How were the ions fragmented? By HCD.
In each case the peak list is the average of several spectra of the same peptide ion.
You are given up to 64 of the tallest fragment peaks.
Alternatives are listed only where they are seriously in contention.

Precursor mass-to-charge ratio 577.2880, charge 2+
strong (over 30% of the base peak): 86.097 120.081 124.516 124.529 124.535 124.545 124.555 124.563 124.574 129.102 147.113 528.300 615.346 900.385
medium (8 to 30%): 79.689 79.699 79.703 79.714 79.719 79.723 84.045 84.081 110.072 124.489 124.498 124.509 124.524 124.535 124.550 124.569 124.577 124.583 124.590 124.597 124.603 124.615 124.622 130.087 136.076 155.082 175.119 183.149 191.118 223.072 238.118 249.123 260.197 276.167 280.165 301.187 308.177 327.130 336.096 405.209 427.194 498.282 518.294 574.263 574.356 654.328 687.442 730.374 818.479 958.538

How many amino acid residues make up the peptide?
Length: 10 residues.

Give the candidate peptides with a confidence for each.
PGT(ph)MLVNTIK, 0.99

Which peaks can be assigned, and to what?
86.097 L/I immonium
147.113 y1
528.300 p-H3PO4²⁺
129.102 y1-H2O
84.081 K-NH3 immonium
130.087 y1-NH3
155.082 b2
687.442 y6
958.538 y9-H3PO4
238.118 b3-H3PO4
818.479 y7
260.197 y2
336.096 b3
574.356 y5

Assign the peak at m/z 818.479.
m/z 818.479 = y7; the last 7 residues (MLVNTIK), charge 1+.